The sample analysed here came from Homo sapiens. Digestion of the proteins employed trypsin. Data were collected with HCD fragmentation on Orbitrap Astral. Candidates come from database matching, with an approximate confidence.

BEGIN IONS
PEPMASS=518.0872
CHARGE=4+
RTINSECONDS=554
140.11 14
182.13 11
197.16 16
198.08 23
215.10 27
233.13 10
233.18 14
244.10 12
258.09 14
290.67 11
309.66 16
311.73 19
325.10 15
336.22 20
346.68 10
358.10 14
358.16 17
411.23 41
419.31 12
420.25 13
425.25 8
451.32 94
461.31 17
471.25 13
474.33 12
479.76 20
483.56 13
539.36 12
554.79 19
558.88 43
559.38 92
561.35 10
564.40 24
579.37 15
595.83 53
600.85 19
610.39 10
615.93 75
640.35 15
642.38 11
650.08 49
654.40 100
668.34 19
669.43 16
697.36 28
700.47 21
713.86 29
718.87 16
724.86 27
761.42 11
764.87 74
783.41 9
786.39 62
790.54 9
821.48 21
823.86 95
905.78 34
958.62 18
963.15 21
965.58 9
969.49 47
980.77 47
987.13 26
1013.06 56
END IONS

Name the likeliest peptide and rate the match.
(tmtpro)-K(tmtpro)PIIGILM(ox)QK(tmtpro)
P(correct): 95%

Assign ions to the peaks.
451.32 y1; 579.37 y2; 420.25 y4++; 474.33 b3++; 559.38 b5++; 615.93 b6++; 821.48 y4-H2O